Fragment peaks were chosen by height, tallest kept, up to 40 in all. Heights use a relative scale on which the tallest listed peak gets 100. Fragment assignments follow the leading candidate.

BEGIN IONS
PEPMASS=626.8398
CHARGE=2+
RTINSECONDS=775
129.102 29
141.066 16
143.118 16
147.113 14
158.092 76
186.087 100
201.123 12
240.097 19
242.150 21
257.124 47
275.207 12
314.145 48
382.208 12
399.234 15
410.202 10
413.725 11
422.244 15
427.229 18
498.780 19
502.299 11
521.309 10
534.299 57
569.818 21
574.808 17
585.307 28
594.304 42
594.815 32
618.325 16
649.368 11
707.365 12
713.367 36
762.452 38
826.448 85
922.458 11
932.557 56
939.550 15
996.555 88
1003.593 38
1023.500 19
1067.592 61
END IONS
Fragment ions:
| m/z | ion |
|---|---|
| 186.087 | b(2)+ |
| 996.555 | y(8)+ |
| 826.448 | y(6)+ |
| 158.092 | a(2)+ |
| 1067.592 | y(9)+ |
| 534.299 | y(9)++ |
| 932.557 | y(8)-CH4SO+ |
| 314.145 | b(4)+ |
| 257.124 | b(3)+ |
| 762.452 | y(6)-CH4SO+ |
| 1003.593 | y(9)-CH4SO+ |
| 713.367 | y(5)+ |
| 129.102 | y(1)-H2O+ |
| 585.307 | y(4)+ |
| 242.150 | internal-IQ |
| 569.818 | y(10)++ |
| 498.780 | y(8)++ |
| 240.097 | b(3)-NH3+ |
| 427.229 | b(5)+ |
| 618.325 | prec-NH3++ |
| 422.244 | y(3)+ |
| 399.234 | a(5)+ |
| 147.113 | y(1)+ |
| 275.207 | y(2)+ |
| 502.299 | y(9)-CH4SO++ |
| 649.368 | y(5)-CH4SO+ |
| 413.725 | y(6)++ |
| 410.202 | b(5)-NH3+ |
| 521.309 | y(4)-CH4SO+ |
Putative peptide: NAAGIIQYM[Oxidation]KK (prob. 0.99)
PTMs: oxidation on M9
Monoisotopic mass: 1251.6645 Da
Error: +0.4 ppm
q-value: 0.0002

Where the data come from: The proteins underwent trypsin digestion. Which fragmentation method? HCD.